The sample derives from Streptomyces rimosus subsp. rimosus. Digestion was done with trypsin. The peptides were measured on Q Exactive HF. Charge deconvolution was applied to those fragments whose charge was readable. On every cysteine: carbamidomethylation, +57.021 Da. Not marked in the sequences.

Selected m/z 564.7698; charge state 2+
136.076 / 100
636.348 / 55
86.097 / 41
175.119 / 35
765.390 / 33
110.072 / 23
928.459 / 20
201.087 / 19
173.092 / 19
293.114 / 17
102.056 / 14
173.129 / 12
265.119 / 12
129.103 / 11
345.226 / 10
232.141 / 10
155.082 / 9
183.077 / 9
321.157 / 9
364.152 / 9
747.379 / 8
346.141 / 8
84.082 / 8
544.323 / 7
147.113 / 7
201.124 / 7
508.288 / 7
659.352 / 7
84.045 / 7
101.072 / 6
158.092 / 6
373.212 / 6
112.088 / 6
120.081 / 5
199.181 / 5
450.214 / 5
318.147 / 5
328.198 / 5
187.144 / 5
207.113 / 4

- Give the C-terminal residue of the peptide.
  Arginine [R].

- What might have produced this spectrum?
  {"EAYEAGYLGR": "very high"}

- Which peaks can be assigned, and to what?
  175.119: y1 | 232.141: y2 | 345.226: y3 | 508.288: y4 | 636.348: y6 | 765.390: y7 | 928.459: y8 | 201.087: b2 | 364.152: b3 | 158.092: y1-NH3 | 328.198: y3-NH3 | 747.379: y7-H2O | 183.077: b2-H2O | 346.141: b3-H2O | 102.056: a1 | 173.092: a2 | 265.119: internal-YE-CO | 293.114: internal-YE | 84.045: imm(E-H2O) | 86.097: imm(L/I) | 112.088: imm(R-NH3) | 136.076: imm(Y)